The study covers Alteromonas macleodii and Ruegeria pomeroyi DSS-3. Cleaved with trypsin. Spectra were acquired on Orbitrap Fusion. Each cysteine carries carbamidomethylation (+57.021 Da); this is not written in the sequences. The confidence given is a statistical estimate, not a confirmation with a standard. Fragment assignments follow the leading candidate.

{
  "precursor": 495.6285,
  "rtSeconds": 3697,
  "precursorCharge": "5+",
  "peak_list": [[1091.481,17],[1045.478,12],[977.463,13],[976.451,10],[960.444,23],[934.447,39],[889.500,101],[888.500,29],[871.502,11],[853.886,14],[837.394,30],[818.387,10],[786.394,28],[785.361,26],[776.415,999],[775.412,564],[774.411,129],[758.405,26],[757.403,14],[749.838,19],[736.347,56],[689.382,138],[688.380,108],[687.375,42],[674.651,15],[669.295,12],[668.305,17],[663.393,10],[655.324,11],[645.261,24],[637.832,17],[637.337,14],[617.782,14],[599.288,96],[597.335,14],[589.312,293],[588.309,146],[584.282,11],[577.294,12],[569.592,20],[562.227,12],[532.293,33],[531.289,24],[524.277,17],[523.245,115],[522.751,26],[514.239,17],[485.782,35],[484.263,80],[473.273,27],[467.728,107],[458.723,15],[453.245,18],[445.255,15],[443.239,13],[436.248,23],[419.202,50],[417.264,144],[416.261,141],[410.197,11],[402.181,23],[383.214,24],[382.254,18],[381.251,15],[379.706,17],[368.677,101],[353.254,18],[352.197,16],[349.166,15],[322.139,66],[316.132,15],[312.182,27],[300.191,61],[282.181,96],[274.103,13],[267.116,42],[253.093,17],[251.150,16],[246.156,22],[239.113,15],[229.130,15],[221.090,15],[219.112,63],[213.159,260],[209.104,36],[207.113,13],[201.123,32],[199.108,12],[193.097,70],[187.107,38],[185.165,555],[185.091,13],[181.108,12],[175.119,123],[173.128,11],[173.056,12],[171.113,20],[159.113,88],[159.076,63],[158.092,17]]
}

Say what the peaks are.
175.119 -> y1, 523.245 -> y9-NH3^2, 467.728 -> y8^2, 368.677 -> y6^2, 599.288 -> y5, 484.263 -> y4, 322.139 -> b3, 159.076 -> b2, 736.347 -> y6, 419.202 -> y7^2, 934.447 -> y8, 837.394 -> y7, 785.361 -> y14^2, 522.751 -> y9-H2O^2, 383.214 -> y3, 569.592 -> y15^3, 749.838 -> y13^2, 158.092 -> y1-NH3, 668.305 -> y12^2, 458.723 -> y8-H2O^2, 674.651 -> y18^3, 853.886 -> y15^2, 617.782 -> y11^2, 977.463 -> b9 iso1, 1045.478 -> y9-NH3, 410.197 -> y7-H2O^2, 976.451 -> b9

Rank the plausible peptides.
TGYMTTIHAYTGDQPTHDTAHR (firm)